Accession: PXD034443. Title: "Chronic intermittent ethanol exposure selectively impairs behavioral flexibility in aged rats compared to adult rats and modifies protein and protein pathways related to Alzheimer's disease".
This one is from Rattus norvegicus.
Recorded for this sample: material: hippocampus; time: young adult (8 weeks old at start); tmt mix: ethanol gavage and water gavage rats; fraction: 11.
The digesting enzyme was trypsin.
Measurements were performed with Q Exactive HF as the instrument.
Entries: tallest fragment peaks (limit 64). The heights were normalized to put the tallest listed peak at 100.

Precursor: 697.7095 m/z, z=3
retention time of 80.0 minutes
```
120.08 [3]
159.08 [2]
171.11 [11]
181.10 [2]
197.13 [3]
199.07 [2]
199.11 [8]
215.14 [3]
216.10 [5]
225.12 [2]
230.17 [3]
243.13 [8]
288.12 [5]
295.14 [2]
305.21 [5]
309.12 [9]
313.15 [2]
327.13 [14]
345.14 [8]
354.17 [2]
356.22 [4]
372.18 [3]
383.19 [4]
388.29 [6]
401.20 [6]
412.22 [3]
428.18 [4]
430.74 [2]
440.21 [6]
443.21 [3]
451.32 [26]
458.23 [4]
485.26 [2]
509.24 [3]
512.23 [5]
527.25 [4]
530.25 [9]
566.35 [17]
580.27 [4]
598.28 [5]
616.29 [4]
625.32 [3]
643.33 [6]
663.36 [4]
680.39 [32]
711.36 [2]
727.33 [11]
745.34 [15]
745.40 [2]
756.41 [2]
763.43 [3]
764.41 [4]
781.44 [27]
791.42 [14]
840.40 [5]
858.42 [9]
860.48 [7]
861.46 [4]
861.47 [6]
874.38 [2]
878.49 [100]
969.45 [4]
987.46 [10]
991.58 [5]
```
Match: ESQISAEIELLPTNDK(+304.21)
Reliability: firm, 99%
Modified residues: a TMTpro tag on K16 | Formula: C84[13C]7H152N20[15N]2O33 | Share of listed intensity explained: 83% | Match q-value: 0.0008 | From protein: AP-2 complex subunit mu (Ap2m1, P84092) | Species: Rattus norvegicus
Assigned peaks: y5 (878.49) | y3 (680.39) | y4 (781.44) | y1 (451.32) | y2 (566.35) | b7 (745.34) | b3-18 (327.13) | internal PT-28 (171.11) | b7-18 (727.33) | b9 (987.46) | b8 (858.42) | internal EI (243.13) | b3 (345.14) | internal PT (199.11) | y5-18 (860.48) | internal ISAE (401.20) | b4-18 (440.21) | internal SQ (216.10) | y6 (991.58) | internal SAE (288.12) | b8-18 (840.40) | cleaved tag (305.21) | b6-18 (598.28) | b6 (616.29) | b9-18 (969.45) | b4 (458.23) | y5-17 (861.46) | y3-17 (663.36) | b5-18 (527.25) | internal IEL (356.22) | y4-17 (764.41) | internal PTND (428.18) | internal EIE (372.18) | y4-18 (763.43) | internal AEIE (443.21) | internal EI-28 (215.14) | internal PT-18 (181.10) | y5-18(2+) (430.74) | b2-18 (199.07) | internal PTN-18 (295.14) | internal SA (159.08) | internal PTN (313.15) | internal EI-18 (225.12) | internal EIEL (485.26) | internal EIE-18 (354.17)